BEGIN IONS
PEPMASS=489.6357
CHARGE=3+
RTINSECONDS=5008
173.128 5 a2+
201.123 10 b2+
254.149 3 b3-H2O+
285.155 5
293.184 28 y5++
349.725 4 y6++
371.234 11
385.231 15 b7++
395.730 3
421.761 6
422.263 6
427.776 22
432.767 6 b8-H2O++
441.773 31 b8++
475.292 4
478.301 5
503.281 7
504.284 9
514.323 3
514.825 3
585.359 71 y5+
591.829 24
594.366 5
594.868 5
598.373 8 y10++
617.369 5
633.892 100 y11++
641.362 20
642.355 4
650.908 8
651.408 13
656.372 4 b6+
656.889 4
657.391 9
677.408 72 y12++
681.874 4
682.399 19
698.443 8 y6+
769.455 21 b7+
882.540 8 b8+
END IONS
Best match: ISAIRDILPVLEK (confident, 99%)
Modifications: none
Theoretical neutral mass: 1465.8868 Da
Mass error: -1.1 ppm
Intensity explained: 66%
Backbone bonds with an ion: 6 of 12
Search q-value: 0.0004
Observed mass: 1465.885 Da
Order not fixed by the main ion series: I4-D6, P9-K13

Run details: Enzyme used for proteolysis: trypsin. Data were collected with CID fragmentation on LTQ Orbitrap Velos.